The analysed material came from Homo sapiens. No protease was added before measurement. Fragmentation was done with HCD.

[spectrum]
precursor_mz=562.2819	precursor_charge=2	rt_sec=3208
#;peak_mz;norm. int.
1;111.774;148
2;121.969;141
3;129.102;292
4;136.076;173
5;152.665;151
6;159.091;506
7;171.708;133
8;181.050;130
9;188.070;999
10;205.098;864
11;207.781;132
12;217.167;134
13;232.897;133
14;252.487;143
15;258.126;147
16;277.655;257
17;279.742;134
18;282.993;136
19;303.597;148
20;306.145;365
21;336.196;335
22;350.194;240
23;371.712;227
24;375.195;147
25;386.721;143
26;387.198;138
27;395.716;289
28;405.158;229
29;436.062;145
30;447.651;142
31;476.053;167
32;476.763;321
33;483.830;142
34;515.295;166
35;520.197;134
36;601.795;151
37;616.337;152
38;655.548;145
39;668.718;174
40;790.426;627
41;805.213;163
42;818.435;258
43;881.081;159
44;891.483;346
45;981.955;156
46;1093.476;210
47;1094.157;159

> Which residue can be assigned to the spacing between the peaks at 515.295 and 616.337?
The distance between the peaks is 101.042, which fits the residue mass of threonine (T), 101.048.

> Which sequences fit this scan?
RTEKTMATW 0.99

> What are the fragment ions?
159.091: immonium W, 205.098: y1, 306.145: y2, 387.198: b3, 515.295: b4, 616.337: b5, 790.426: a7, 818.435: b7